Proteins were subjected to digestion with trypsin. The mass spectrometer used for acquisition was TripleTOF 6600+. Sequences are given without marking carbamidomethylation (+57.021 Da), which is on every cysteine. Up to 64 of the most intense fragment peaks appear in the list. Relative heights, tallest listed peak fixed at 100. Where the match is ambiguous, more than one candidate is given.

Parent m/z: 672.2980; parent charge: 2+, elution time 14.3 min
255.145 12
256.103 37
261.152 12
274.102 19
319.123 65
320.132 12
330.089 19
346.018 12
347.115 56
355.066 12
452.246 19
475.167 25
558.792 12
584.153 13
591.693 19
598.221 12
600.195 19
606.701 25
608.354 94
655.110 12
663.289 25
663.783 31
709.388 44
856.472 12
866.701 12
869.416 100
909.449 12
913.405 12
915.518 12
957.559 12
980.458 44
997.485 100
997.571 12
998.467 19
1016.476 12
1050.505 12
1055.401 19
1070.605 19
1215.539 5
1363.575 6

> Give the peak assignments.
452.246 = y4, 709.388 = y7, 869.416 = y8, 997.485 = y9, 347.115 = b2, 475.167 = b3, 1055.401 = b8, 980.458 = y9-NH3, 319.123 = a2, 663.289 = p-H2O++, 663.783 = p-NH3++

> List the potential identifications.
CWQCGTVYAAK
Reliability: confident